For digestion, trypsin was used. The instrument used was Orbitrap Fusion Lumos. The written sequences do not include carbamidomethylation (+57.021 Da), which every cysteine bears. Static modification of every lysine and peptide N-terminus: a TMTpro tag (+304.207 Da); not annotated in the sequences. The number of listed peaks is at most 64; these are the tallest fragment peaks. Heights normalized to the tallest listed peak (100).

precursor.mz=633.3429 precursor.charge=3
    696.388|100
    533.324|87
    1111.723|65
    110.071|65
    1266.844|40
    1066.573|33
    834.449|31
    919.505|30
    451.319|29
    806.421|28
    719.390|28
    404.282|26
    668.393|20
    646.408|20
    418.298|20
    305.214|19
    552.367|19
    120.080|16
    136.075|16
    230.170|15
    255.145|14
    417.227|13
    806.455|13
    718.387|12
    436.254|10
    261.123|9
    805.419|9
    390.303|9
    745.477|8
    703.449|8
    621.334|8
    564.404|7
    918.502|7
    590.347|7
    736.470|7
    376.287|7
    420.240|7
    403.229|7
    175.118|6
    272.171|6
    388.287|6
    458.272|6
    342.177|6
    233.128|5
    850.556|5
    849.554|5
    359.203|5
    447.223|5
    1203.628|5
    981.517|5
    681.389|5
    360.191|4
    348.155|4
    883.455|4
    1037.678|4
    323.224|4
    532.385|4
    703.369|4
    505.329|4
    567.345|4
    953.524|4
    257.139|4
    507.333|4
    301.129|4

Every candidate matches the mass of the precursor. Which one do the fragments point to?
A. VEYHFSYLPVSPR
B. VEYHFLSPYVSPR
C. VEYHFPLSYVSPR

Candidate B. Matched b and y ions stand at 9 for A, 12 for B and 10 for C.

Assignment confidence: 99%
Interpreted peaks: {"b3+": 696.388, "b2+": 533.324, "Imm-H": 110.071, "b1+": 404.282, "a3+": 668.393, "whole tag": 305.214, "Imm-F": 120.080, "Imm-Y": 136.075, "y2-NH3+": 255.145, "b4++": 417.227, "y6+": 718.387, "internal PY": 261.123, "y7+": 805.419, "y5+": 621.334, "y8+": 918.502, "a1+": 376.287, "y1+": 175.118, "y2+": 272.171, "y4+": 458.272, "y3-NH3+": 342.177, "internal PY-CO": 233.128, "y3+": 359.203, "internal SPYV": 447.223, "internal PYV": 360.191, "internal SPY": 348.155, "a2+": 505.329, "internal YH": 301.129}